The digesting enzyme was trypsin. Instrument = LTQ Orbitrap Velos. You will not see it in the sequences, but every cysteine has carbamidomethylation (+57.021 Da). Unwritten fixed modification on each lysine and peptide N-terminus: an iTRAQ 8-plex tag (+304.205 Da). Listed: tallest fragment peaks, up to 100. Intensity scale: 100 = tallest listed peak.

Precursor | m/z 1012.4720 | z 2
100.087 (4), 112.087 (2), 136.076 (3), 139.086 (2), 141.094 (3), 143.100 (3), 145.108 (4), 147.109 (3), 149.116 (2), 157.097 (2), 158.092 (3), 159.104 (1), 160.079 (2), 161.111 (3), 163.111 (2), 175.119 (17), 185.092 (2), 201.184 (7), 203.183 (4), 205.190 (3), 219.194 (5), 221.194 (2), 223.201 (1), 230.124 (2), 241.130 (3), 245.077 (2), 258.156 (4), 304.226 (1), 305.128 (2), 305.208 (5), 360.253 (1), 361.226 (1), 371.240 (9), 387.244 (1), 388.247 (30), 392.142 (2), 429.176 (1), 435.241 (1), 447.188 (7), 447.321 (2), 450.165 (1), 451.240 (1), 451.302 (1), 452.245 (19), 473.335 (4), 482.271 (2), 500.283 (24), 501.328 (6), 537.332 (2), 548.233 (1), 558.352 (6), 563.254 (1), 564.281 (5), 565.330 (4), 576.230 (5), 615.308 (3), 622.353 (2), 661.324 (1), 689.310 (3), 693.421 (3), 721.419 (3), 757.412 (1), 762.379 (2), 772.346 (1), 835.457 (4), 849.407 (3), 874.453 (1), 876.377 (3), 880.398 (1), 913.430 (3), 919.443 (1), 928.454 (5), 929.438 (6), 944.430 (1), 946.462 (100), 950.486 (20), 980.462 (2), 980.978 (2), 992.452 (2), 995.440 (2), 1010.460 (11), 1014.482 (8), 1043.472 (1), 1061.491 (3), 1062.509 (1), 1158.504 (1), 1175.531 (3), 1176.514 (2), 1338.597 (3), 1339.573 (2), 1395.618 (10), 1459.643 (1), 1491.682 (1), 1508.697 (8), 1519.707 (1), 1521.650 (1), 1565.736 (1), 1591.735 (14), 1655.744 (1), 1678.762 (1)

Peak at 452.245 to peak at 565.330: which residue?
Here the gap is 113.085, a match for leucine or isoleucine (L/I) with its residue mass of 113.084.

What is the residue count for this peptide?
14 amino acid residues.

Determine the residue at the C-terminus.
R = arginine.

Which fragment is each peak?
[(175.119, "y(1) +R"), (435.241, "y(3) +LM[Oxidation]"), (564.281, "y(4) +E"), (1010.460, "y(8)"), (563.254, "y(9)++ +D"), (1459.643, "y(12) +GYN"), (452.245, "b(1) +M[Oxidation]"), (565.330, "b(2) +L"), (622.353, "b(3) +G"), (1014.482, "b(6) +YND"), (158.092, "y(1)-NH3"), (258.156, "y(2)-CH4SO"), (305.128, "y(2)-NH3"), (371.240, "y(3)-CH4SO"), (500.283, "y(4)-CH4SO"), (615.308, "y(5)-CH4SO"), (762.379, "y(6)-CH4SO"), (849.407, "y(7)-CH4SO"), (946.462, "y(8)-CH4SO"), (992.452, "y(8)-H2O"), (1061.491, "y(9)-CH4SO"), (1175.531, "y(10)-CH4SO"), (1338.597, "y(11)-CH4SO"), (1395.618, "y(12)-CH4SO"), (1508.697, "y(13)-CH4SO"), (558.352, "b(3)-CH4SO"), (721.419, "b(4)-CH4SO"), (835.457, "b(5)-CH4SO"), (950.486, "b(6)-CH4SO"), (537.332, "a(2)"), (112.087, "immonium R-NH3"), (136.076, "immonium Y")]

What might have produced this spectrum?
#1 M[Oxidation]LGYNDPSFDELM[Oxidation]R | 99%

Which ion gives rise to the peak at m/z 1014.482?
m/z 1014.482 is due to b(6), that is, the first 6 residues (MLGYND), charge 1+.

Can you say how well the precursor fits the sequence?
-1.9 ppm, based on a calculated m/z of 1012.4740.

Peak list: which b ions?
b1, b2, b3 and b6.